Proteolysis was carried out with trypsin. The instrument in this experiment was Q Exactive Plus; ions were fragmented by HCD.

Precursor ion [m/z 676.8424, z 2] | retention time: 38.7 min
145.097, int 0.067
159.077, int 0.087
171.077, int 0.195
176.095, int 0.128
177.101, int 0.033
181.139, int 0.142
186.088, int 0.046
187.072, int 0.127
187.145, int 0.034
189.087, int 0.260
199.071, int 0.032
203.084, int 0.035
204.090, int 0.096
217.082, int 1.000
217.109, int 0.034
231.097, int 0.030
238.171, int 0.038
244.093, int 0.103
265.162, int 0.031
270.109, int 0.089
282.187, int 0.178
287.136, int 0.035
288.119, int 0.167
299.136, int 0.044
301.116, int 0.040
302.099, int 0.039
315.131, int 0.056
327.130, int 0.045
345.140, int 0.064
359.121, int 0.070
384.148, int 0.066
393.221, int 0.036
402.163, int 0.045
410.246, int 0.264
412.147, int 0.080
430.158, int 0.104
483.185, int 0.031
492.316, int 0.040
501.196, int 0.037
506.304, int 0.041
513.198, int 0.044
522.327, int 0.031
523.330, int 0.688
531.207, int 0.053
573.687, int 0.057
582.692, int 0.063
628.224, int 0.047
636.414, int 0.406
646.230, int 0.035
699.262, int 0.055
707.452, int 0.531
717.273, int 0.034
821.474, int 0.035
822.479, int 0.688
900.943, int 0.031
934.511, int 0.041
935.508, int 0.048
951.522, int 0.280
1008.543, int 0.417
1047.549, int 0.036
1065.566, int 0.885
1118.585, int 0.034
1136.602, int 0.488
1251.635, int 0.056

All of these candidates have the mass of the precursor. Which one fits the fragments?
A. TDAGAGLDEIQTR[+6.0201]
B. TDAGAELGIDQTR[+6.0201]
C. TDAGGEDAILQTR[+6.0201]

Option C. Match counts for b and y ions: 11 for A, 10 for B and 19 for C.

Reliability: firm
Fragment assignments: 217.082 = b2+, 1065.566 = y10+, 523.330 = y4+, 822.479 = y7+, 707.452 = y6+, 1136.602 = y11+, 1008.543 = y9+, 636.414 = y5+, 951.522 = y8+, 410.246 = y3+, 189.087 = a2+, 282.187 = y2+, 288.119 = b3+, 181.139 = y1+, 187.072 = int DA, 244.093 = int DAG, 270.109 = b3-H2O+, 159.077 = int DA-CO, 359.121 = int GGED, 384.148 = b5-H2O+, 345.140 = b4+, 1251.635 = y12+, 315.131 = int AGGE, 699.262 = b8-H2O+, 531.207 = b6+, 628.224 = b7-H2O+, 186.088 = int AGG, 402.163 = b5+, 327.130 = b4-H2O+, 513.198 = b6-H2O+, 506.304 = y4-NH3+, 301.116 = int DAGG, 302.099 = int GED, 393.221 = y3-NH3+, 1047.549 = y10-H2O+, 646.230 = b7+, 1118.585 = y11-H2O+, 717.273 = b8+, 199.071 = b2-H2O+, 265.162 = y2-NH3+